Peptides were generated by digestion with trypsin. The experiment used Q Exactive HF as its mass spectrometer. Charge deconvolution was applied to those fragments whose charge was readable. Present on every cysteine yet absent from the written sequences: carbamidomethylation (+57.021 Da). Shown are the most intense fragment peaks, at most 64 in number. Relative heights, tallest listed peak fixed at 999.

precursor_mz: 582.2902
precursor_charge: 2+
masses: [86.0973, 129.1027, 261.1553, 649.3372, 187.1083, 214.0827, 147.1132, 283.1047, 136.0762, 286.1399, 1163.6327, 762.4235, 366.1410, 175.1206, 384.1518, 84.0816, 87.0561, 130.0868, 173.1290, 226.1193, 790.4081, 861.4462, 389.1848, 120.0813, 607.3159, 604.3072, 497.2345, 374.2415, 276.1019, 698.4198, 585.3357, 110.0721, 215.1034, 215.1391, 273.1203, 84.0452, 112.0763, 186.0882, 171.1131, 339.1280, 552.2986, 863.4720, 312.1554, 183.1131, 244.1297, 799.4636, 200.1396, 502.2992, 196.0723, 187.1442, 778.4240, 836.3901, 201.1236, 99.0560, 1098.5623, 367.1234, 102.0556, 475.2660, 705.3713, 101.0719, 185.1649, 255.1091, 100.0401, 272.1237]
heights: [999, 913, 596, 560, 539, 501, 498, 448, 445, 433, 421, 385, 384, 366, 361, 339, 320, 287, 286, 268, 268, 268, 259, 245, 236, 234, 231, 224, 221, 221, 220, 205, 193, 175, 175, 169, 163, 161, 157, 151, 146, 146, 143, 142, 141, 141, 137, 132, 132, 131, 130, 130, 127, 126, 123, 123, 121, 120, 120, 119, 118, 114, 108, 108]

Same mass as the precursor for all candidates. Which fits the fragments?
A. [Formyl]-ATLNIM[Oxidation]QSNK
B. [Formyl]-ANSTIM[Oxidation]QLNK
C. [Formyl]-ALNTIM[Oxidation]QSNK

Answer: B, [Formyl]-ANSTIM[Oxidation]QLNK. How many b and y ions match? 3 for A, 9 for B and 3 for C.

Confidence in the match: 90%
Labelled peaks: 147.1132 is y1, 261.1553 is y2, 374.2415 is y3, 502.2992 is y4, 649.3372 is y5, 762.4235 is y6, 863.4720 is y7, 100.0401 is b1, 214.0827 is b2, 129.1027 is y1-H2O, 130.0868 is y1-NH3, 244.1297 is y2-NH3, 585.3357 is y5-CH4SO, 698.4198 is y6-CH4SO, 196.0723 is b2-H2O, 283.1047 is b3-H2O, 384.1518 is b4-H2O, 497.2345 is b5-H2O, 186.0882 is a2, 273.1203 is a3, 389.1848 is IM[Oxidation]Q internal, 84.0452 is immonium Q-NH3, 84.0816 is immonium K-NH3, 86.0973 is immonium L/I, 87.0561 is immonium N, 101.0719 is immonium Q